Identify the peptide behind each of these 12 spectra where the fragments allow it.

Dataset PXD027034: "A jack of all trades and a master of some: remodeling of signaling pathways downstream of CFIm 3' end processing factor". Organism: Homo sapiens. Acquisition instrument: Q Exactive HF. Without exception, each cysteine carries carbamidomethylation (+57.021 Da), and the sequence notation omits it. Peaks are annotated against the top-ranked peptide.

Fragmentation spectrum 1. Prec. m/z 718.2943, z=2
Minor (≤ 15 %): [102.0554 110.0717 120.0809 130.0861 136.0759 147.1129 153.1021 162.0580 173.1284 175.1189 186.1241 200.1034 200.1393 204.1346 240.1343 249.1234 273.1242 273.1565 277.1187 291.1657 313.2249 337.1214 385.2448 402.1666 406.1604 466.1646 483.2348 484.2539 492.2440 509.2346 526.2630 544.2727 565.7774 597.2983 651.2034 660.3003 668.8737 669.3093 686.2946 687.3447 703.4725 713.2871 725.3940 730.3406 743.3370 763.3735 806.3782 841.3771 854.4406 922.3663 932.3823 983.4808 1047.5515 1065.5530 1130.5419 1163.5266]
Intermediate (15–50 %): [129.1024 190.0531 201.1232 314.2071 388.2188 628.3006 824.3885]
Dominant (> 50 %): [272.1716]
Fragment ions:
y1	147.1129
y2	204.1346
y3	291.1657
y4	388.2188
y7	713.2871
y8	841.3771
b1	190.0531
b2	337.1214
b3	466.1646
y1-H2O	129.1024
y1-NH3	130.0861
y2-H2O	186.1241
y3-H2O	273.1565
y6-H3PO4	544.2727
b2-CH4SO	273.1242
b3-CH4SO	402.1666
b6-CH4SO	730.3406
a1	162.0580
prec-H3PO4 2+	669.3093
prec-CH4SO 2+	686.2946
FEE internal	406.1604
immonium E	102.0554
immonium F	120.0809
Putative IDs:
#1 (ac)-M(ox)FEEKASS(ph)PSGK, medium
#2 (ac)-M(ox)FEEKAS(ph)SPSGK, very low
The doubt is over which residue is modified.

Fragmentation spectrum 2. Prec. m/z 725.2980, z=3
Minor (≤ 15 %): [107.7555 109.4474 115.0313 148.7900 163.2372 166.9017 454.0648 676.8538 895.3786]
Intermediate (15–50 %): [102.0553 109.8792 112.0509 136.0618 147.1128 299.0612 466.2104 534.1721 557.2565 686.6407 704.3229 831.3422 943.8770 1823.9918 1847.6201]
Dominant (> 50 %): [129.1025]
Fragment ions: none
Putative IDs: no confident match

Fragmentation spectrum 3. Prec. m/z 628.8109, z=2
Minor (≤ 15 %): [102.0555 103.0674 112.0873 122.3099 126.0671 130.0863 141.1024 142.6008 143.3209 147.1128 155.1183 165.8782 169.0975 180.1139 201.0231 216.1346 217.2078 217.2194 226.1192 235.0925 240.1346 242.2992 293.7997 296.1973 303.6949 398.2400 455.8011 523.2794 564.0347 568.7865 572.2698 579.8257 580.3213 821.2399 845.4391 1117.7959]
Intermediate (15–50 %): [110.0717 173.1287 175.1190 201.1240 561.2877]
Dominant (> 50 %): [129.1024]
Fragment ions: none
Putative IDs: not identified

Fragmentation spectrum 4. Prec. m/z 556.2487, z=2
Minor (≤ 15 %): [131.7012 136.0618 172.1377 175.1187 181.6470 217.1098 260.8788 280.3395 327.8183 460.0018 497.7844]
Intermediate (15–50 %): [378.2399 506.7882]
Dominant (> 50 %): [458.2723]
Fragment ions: none
Putative IDs: unassigned

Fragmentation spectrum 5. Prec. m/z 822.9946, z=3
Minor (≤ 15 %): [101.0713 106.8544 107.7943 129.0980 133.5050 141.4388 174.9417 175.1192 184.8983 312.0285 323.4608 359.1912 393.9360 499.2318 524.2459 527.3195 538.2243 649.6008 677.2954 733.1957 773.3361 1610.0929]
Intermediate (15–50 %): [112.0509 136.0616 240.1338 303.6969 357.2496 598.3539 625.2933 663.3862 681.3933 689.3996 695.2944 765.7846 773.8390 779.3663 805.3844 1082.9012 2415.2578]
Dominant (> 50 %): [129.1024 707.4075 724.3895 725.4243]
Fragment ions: none
Putative IDs: none found

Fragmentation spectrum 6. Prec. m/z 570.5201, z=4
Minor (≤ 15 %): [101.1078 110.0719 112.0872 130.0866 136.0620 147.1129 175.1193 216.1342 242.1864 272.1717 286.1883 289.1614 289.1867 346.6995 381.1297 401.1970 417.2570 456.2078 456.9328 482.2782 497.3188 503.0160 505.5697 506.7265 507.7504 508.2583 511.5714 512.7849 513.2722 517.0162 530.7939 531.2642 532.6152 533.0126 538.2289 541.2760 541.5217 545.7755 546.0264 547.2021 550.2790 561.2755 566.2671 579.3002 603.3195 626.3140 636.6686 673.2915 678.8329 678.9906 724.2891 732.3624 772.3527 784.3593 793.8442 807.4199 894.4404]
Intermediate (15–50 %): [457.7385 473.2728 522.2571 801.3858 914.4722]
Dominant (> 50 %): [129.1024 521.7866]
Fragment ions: none
Putative IDs: none found

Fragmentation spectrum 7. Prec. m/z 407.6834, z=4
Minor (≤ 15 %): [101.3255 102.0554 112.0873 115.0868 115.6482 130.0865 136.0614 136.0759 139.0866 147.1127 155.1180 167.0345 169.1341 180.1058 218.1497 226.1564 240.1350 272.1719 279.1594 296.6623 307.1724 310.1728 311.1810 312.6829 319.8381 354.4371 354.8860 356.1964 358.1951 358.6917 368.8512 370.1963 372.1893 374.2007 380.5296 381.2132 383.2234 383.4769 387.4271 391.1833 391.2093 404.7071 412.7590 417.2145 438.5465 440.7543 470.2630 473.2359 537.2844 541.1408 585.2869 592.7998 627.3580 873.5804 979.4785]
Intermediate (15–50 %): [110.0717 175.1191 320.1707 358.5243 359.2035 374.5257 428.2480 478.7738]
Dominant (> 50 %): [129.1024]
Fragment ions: none
Putative IDs: no confident match

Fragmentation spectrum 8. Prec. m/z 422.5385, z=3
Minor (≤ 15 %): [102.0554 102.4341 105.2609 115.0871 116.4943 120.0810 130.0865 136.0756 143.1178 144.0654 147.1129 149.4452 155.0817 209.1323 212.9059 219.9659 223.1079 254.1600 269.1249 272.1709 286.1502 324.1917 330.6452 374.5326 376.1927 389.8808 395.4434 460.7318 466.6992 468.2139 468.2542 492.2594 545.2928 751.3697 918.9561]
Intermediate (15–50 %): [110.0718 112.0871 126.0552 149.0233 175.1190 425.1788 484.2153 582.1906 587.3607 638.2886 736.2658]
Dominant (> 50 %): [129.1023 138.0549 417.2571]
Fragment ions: none
Putative IDs: no reliable match

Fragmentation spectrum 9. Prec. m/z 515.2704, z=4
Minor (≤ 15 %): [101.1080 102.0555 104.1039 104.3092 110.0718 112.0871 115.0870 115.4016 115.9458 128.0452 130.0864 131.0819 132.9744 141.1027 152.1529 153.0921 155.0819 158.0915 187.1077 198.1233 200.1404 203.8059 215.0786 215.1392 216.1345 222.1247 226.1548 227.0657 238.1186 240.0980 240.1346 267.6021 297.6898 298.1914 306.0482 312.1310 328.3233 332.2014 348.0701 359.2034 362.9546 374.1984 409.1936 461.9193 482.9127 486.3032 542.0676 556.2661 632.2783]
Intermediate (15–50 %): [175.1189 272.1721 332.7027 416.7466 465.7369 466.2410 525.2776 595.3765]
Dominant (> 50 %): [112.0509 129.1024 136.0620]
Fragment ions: none
Putative IDs: unassigned

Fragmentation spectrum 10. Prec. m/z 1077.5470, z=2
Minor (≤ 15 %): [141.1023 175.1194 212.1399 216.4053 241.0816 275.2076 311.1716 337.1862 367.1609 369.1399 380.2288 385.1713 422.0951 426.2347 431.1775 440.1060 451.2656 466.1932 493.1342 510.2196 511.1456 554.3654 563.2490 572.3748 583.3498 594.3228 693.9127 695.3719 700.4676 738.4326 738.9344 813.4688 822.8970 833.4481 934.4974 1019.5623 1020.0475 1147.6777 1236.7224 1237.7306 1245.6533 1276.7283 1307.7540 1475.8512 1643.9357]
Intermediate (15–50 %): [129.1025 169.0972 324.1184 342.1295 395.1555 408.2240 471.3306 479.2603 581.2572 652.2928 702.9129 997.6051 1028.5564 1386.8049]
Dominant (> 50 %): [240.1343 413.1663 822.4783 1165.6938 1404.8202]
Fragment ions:
y2	275.2076
y4	471.3306
y5	572.3748
y6	700.4676
y9	997.6051
y11	1165.6938
y11 2+	583.3498
y12	1236.7224
y13	1307.7540
y14	1404.8202
y14 2+	702.9129
y15	1475.8512
y15 2+	738.4326
y17	1643.9357
y17 2+	822.4783
b3	440.1060
b4	511.1456
y1-H2O	129.1025
y5-H2O	554.3654
y11-H2O	1147.6777
y14-H2O	1386.8049
y14-H2O 2+	693.9127
y17-H2O 2+	813.4688
b2-H3PO4	241.0816
b3-H3PO4	342.1295
b3-H2O	422.0951
b4-H3PO4	413.1663
b4-H2O	493.1342
b5-H3PO4	510.2196
b6-H3PO4	581.2572
b7-H3PO4	652.2928
prec-H3PO4 2+	1028.5564
AP-CO internal	141.1023
AP internal	169.0972
APA internal	240.1343
APAA internal	311.1716
PAAP internal	337.1862
PAAPA internal	408.2240
PAEK internal	426.2347
PAAPAA internal	479.2603
PAPAEK internal	594.3228
y15 2+ isotope	738.9344
y12 isotope	1237.7306
Putative IDs:
#1 (ac)-S(ph)ETAPAAPAAPAPAEKTPVKK, fairly high
#2 (ac)-SET(ph)APAAPAAPAPAEKTPVKK, very low
The doubt is over which residue is modified.
PTMs: acetylation on the N-terminus and phosphorylation on S1 | Matched intensity: 83% | Order not shown by the fragments: S1-T3, P5-A6, P11-A12, P13-E15, P18-V19

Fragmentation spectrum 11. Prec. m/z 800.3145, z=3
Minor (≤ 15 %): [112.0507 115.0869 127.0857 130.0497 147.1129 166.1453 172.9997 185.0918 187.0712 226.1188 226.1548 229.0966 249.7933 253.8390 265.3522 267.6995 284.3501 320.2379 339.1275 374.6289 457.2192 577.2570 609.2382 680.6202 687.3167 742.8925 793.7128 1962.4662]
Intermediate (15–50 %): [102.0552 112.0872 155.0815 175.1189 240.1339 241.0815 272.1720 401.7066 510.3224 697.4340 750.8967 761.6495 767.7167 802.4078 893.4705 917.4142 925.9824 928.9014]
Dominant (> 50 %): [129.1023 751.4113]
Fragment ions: none
Putative IDs: unassigned

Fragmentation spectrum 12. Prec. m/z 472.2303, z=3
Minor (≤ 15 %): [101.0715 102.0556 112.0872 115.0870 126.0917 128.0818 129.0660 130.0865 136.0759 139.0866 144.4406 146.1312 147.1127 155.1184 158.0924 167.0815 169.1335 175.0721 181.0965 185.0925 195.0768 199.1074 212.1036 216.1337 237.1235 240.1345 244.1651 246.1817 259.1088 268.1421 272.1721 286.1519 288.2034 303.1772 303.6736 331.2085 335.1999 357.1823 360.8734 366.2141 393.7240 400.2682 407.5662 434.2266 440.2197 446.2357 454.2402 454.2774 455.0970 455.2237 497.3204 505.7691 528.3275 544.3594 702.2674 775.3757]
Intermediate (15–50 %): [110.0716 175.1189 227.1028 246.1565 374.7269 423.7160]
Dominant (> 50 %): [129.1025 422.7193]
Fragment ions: none
Putative IDs: unidentified